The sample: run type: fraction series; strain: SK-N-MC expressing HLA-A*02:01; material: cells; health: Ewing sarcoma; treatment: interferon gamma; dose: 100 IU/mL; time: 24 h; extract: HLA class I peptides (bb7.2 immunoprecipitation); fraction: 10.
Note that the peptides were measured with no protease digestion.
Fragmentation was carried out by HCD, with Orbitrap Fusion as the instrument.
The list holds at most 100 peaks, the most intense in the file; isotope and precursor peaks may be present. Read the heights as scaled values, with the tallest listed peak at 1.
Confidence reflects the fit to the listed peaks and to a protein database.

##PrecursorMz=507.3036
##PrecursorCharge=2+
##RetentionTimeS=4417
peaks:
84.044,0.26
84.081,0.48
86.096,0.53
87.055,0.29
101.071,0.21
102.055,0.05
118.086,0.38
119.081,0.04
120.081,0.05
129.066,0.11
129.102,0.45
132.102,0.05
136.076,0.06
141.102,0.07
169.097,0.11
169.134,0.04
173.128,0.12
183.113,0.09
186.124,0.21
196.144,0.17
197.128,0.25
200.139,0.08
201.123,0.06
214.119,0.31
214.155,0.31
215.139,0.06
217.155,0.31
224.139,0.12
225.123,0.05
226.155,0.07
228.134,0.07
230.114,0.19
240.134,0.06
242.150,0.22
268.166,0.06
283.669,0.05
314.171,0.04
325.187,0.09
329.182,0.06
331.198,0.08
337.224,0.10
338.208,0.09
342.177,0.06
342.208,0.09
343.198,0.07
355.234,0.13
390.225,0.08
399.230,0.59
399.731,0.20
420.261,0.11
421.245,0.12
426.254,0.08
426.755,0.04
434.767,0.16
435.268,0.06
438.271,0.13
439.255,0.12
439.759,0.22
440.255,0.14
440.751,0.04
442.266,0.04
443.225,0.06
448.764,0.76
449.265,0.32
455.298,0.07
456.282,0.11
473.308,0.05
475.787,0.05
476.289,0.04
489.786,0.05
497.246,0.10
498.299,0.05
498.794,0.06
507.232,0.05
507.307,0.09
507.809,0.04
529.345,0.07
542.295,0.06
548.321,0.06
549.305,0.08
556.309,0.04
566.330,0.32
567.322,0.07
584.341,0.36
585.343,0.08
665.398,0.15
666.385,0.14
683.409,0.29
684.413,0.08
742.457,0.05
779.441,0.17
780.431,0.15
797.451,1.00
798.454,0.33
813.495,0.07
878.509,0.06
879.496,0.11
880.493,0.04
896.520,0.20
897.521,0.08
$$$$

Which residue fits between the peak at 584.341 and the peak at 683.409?
The residue mass of valine (V) is 99.068, which matches the gap of 99.068.

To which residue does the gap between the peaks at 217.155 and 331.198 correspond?
The step is 114.043; asparagine (N) has residue mass 114.043 and matches it.

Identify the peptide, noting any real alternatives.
{"QILTQVNVV": "firm, 99%"}

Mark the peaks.
imm Q-NH3 84.04 | imm L/I 86.10 | imm N 87.06 | a1 101.07 | y1 118.09 | internal VN-CO 186.12 | internal LT-H2O 197.13 | internal QV-CO 200.14 | internal VN 214.12 | a2 214.16 | internal LT 215.14 | y2 217.16 | b2-H2O 224.14 | b2-NH3 225.12 | internal QV 228.13 | internal TQ 230.11 | b2 242.15 | y3-NH3 314.17 | internal LTQ-H2O 325.19 | internal TQV 329.18 | y3 331.20 | b3-H2O 337.22 | b3-NH3 338.21 | internal QVN 342.18 | internal LTQ 343.20 | b3 355.23 | b4-H2O 438.27 | b4-NH3 439.26 | internal LTQV 442.27 | internal TQVN 443.23 | b4 456.28 | p-H2O^2 498.30 | p-NH3^2 498.79 | p^2 507.31 | p^2 iso1 507.81 | b5-H2O 566.33 | b5 584.34 | b5 iso1 585.34 | b6-H2O 665.40 | b6-NH3 666.39 | b6 683.41 | b6 iso1 684.41 | b7-H2O 779.44 | b7-NH3 780.43 | b7 797.45 | b7 iso1 798.45 | b8-H2O 878.51 | b8-NH3 879.50 | b8-NH3 iso1 880.49 | b8 896.52 | b8 iso1 897.52

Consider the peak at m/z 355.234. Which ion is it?
m/z 355.234 is b3: the first 3 residues (QIL), charge 1+.

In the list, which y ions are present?
y1, y2 and y3.

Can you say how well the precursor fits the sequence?
m/z calculated: 507.3031. Resulting error: +0.9 ppm.